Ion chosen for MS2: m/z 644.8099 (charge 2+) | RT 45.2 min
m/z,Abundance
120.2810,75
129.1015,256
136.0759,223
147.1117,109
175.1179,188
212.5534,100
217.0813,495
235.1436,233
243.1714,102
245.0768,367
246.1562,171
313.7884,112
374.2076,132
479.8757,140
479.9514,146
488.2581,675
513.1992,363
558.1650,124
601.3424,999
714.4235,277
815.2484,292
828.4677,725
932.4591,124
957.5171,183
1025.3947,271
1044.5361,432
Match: DESENLLNQAR
Conf.: 99%
Precursor mass error: -0.2 ppm
Bonds covered: 8 of 10
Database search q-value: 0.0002
Protein match: Laminin subunit alpha-4 (LAMA4, Q16363)
Residues whose order the peaks leave open: D1-E2, N8-Q9
Matched peaks: 175.1179 = y1; 246.1562 = y2; 488.2581 = y4; 601.3424 = y5; 714.4235 = y6; 828.4677 = y7; 957.5171 = y8; 1044.5361 = y9; 245.0768 = b2; 558.1650 = b5-NH3; 217.0813 = a2

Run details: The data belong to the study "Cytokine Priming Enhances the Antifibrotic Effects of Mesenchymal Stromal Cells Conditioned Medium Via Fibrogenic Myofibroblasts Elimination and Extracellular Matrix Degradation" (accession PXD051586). Material from Homo sapiens was analysed. Experimental condition: strain: adipose-derived mesenchymal stromal cells; material: conditioned medium; treatment: none (resting); extract: proteins retained on 3 kDa filter. Proteolytic enzyme: trypsin. MS instrument: Orbitrap Fusion.